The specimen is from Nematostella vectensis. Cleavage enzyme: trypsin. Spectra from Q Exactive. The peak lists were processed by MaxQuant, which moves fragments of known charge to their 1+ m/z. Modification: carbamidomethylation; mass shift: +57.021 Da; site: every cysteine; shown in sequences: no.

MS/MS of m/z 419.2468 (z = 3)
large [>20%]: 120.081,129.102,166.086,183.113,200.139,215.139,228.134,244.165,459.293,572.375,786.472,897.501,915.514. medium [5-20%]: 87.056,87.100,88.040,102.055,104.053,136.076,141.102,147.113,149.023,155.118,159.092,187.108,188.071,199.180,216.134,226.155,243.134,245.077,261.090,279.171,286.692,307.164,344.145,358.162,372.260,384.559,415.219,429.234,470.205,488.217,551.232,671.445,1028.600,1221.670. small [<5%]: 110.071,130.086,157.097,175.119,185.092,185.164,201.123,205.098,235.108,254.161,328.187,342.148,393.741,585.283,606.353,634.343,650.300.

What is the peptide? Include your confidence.
EQVIDVLQAIK
Estimated probability: 0.98

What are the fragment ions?
88.040: D immonium | 102.055: a(1) | 129.102: y(1)-H2O | 130.086: y(1)-NH3 | 147.113: y(1) | 286.692: y(5)++ | 393.741: y(7)++ | 459.293: y(4) | 572.375: y(5) | 585.283: b(5) | 671.445: y(6) | 786.472: y(7)

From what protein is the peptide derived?
Protein-tyrosine-phosphatase (NEMVEDRAFT_v1g246683, A7SQ18), residues 266 to 276.

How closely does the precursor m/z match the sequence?
By calculation the m/z is 419.2467, which means an error of +0.2 ppm.